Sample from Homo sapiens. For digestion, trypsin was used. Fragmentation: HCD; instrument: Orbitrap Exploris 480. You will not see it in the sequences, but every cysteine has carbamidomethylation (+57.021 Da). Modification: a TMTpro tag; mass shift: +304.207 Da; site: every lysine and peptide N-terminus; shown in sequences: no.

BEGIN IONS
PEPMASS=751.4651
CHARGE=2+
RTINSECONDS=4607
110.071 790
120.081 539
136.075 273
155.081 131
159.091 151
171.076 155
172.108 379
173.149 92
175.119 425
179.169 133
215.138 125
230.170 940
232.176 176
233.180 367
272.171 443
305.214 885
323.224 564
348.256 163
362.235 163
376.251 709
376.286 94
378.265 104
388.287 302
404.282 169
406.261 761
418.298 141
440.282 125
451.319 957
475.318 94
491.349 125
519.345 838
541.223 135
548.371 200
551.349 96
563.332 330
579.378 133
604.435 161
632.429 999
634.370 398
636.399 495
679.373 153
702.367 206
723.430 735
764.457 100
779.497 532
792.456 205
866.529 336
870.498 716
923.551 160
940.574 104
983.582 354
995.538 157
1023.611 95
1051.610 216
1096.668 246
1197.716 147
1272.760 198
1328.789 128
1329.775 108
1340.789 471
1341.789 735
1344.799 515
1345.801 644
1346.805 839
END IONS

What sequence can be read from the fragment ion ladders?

Taking the precursor at m/z 751.4651 with its charge of 2+, we get a neutral mass of 1500.916 Da.

Stepping through the y ions from the C-terminus, beginning from water plus a proton (19.018):
y1 451.319: +432.301 = K(+304.21)
y2 579.378: +128.059 = Q
y3 636.399: +57.021 = G
y4 723.430: +87.031 = S
y5 870.498: +147.068 = F
y6 983.582: +113.084 = L/I
y7 1096.668: +113.086 = L/I
MH+ - last y ion: 405.25 = T with the terminal +304.21

The b series is read from the N-terminus and starts from a proton (1.007):
b1 406.261: +405.254 = T with the terminal +304.21
b2 519.345: +113.084 = L/I
b3 632.429: +113.084 = L/I
b4 779.497: +147.068 = F
b5 866.529: +87.032 = S
b6 923.551: +57.022 = G
b7 1051.610: +128.059 = Q
How far from the last b ion to MH+ minus water? 432.30 = K(+304.21)

The spectrum matches TLLFSGQK, whose calculated mass is 1500.916 Da. Note that the steps do not separate L from I.

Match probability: 99%
Assignments: 120.081: immonium F; 305.214: cleaved tag; 378.265: a1; 406.261: b1; 451.319: y1; 491.349: a2; 519.345: b2; 579.378: y2; 604.435: a3; 632.429: b3; 636.399: y3; 723.430: y4; 779.497: b4; 866.529: b5; 870.498: y5; 923.551: b6; 983.582: y6; 1023.611: a7; 1051.610: b7; 1096.668: y7